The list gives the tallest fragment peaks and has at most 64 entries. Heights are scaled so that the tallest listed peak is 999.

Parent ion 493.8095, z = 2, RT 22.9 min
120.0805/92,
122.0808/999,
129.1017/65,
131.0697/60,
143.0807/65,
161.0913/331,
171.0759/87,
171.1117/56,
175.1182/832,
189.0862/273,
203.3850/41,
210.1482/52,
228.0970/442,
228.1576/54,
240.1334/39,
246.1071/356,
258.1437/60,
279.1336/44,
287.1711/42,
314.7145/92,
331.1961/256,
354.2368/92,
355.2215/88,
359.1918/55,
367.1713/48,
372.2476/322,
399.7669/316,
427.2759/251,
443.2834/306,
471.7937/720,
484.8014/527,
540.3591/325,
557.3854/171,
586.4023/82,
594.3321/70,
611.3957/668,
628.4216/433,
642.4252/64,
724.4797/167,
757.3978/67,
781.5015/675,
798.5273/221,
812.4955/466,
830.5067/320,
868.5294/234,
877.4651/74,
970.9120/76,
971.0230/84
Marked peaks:
175.1182  y1
781.5015  y7-NH3
611.3957  y5-NH3
484.8014  parent-H2O^2+
812.4955  b8
228.0970  b3-H2O
628.4216  y5
246.1071  b3
161.0913  a2
540.3591  y4-NH3
399.7669  y7^2+
443.2834  y8^2+
189.0862  b2
331.1961  a4
427.2759  y3-NH3
868.5294  y8-NH3
798.5273  y7
557.3854  y4
724.4797  y6-NH3
314.7145  y5^2+
171.0759  b2-H2O
258.1437  int. SGL
171.1117  int. GL
359.1918  b4
240.1334  int. SGL-H2O
Top candidate: TSGLALLRR (0.99)
Elemental formula: C42H79N15O12 | Theoretical neutral mass: 985.6033 Da | Precursor error: +1.2 ppm | Matched intensity: 68% | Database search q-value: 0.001 | From protein: Serine/threonine-protein phosphatase 2A (SS50377_10370, V6LX20) | Species: Spironucleus salmonicida | Measured neutral mass: 985.604 Da | Order not fixed by the main ion series: L6-R8

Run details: Source organism: Spironucleus salmonicida. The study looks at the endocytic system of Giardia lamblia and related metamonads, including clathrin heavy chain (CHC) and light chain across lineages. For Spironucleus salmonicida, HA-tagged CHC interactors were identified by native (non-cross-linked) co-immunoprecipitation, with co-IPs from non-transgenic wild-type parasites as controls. The protease here was trypsin. Acquired on Orbitrap Fusion Lumos.